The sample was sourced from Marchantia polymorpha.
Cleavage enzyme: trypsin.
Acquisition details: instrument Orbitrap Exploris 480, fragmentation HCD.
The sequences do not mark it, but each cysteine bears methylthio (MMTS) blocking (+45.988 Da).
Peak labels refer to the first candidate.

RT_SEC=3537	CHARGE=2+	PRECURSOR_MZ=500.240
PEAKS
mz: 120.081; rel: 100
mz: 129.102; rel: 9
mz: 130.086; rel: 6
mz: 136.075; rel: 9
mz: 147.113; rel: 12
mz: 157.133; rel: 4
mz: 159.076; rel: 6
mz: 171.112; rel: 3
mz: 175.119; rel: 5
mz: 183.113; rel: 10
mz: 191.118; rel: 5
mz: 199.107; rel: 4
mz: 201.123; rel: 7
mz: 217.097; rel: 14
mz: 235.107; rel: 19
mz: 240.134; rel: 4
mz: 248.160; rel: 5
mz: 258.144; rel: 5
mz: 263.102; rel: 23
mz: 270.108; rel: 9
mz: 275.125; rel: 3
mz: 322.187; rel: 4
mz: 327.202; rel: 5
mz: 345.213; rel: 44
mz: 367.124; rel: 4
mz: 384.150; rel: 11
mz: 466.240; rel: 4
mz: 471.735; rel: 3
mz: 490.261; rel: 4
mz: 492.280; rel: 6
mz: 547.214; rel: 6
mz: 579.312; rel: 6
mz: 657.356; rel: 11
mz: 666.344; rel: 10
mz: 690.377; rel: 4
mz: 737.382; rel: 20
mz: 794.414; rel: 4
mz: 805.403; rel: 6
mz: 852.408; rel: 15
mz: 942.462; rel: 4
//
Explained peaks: 147.113 is y1 +K; 248.160 is y2 +T; 345.213 is y3 +P; 492.280 is y4 +F; 579.312 is y5 +S; 666.344 is y6 +S; 737.382 is y7 +A; 852.408 is y8 +D; 263.102 is b2 +FD; 129.102 is y1-H2O; 130.086 is y1-NH3; 327.202 is y3-H2O; 235.107 is a2; 159.076 is internal AS; 171.112 is internal PT-CO; 199.107 is internal PT; 120.081 is imm. F
ID: FDASSFPTK, very high
Mods: none
Monoisotopic mass: 998.4709 Da
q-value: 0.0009
Protein match: 3-oxoacyl-[acyl-carrier-protein] synthase I, chloroplastic (AXG93_1200s1550, A0A176WKY2)
Position in protein: 105-113
Neutral mass: 998.465 Da
Residues whose order the peaks leave open: none